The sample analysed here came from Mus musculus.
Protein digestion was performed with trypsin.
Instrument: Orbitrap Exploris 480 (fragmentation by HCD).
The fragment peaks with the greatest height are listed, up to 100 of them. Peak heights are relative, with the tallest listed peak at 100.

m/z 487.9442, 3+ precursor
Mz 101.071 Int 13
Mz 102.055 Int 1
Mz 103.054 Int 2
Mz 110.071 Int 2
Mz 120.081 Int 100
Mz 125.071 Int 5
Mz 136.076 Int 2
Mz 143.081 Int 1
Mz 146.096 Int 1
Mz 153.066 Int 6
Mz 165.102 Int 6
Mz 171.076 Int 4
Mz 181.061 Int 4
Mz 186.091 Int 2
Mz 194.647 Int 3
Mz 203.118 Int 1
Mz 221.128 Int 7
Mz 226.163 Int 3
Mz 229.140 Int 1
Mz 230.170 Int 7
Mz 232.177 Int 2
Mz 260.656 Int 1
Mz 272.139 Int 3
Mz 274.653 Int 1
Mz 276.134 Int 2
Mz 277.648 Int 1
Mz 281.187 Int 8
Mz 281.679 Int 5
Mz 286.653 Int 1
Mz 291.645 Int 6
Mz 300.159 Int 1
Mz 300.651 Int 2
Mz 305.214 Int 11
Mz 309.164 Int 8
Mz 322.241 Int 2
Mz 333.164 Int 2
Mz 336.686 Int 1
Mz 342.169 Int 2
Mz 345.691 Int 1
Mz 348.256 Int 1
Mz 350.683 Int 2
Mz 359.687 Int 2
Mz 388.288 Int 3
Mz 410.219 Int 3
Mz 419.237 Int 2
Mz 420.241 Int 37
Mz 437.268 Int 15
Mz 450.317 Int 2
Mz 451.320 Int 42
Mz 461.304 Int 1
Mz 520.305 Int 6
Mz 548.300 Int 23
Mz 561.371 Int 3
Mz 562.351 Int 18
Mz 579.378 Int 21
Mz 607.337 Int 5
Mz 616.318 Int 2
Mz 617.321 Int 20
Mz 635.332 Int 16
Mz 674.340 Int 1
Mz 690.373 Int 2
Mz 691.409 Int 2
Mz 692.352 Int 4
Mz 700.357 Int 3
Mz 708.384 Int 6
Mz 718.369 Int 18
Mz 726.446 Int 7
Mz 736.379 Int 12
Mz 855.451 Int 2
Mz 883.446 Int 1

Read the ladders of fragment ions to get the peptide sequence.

Neutral precursor mass: 1460.811 Da, from m/z 487.9442 at charge 3+.

y ions, from the C-terminus, starting at water plus a proton (19.018):
y1 451.320: +432.302 = K(+304.21)
y2 579.378: +128.058 = Q
y3 726.446: +147.068 = F
Difference between MH+ and the last y ion: 735.37 = residues not identified by this step

b ladder, read from the N-terminal end, beginning with a proton (1.007):
b1 420.241: +419.234 = D with the terminal +304.21
b2 548.300: +128.059 = Q
b3 635.332: +87.032 = S
b4 736.379: +101.047 = T
b5 883.446: +147.067 = F
Delta (MH+ - H2O - last b): 560.36 = a gap that may be K(+304.21) + Q (this step gives no order)

The matching sequence is (tmtpro)-DQSTFQK(tmtpro), which has a calculated mass of 1460.812 Da.

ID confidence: 99%
Fragment annotation: 120.08 [immonium F], 451.32 [y1], 420.24 [b1], 548.30 [b2], 579.38 [y2], 617.32 [b3-H2O], 562.35 [y2-NH3], 718.37 [b4-H2O], 635.33 [b3], 101.07 [immonium Q], 736.38 [b4], 305.21 [intact tag], 726.45 [y3], 520.31 [a2], 708.38 [a4], 607.34 [a3], 281.68 [y2-NH3^2], 561.37 [y2-H2O], 226.16 [y1^2], 855.45 [a5], 276.13 [internal-FQ], 883.45 [b5]